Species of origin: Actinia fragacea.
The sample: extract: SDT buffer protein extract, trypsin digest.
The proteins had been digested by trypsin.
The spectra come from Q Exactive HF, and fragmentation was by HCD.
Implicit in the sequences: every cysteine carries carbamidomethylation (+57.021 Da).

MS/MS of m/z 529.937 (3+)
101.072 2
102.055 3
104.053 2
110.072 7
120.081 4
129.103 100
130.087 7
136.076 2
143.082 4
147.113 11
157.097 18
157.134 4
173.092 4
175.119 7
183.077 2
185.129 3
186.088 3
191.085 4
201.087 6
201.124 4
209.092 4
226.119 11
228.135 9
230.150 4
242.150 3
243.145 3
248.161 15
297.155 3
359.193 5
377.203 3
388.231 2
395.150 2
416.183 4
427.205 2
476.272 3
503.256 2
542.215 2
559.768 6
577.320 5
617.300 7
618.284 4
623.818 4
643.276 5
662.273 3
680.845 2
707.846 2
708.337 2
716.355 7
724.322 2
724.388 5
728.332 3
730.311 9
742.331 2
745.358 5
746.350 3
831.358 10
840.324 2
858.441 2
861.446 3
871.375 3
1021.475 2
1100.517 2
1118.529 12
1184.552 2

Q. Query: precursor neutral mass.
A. The calculation (m/z − 1.00728) × 3 returns 1586.789 Da.

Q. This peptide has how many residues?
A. A total of 14 residues.

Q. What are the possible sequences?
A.
1. GVANKPCHFTVETK (very strong)

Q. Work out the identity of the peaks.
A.
y1	147.113
y2	248.161
y3	377.203
y4	476.272
y5	577.320
y6	724.388
y7	861.446
y8	1021.475
y9	1118.529
y9(2+)	559.768
y10(2+)	623.818
y11(2+)	680.845
y12(2+)	716.355
b2	157.097
b3	228.135
y1-NH3	130.087
y2-H2O	230.150
y3-H2O	359.193
y9-H2O	1100.517
y12-NH3(2+)	707.846
a2	129.103
int. AN	186.088
int. TV	201.124
int. NK	243.145
int. PCH	395.150
int. PCHF	542.215
int. PCHFTV	742.331
E immonium	102.055
H immonium	110.072
F immonium	120.081

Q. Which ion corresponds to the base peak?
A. The peak at m/z 129.103 is a2: the first 2 residues (GV), charge 1+, minus CO.

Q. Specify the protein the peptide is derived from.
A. Filamin-A-like (LOC116305872, A0A6P8IWE9, Actinia tenebrosa), residues 573 to 586.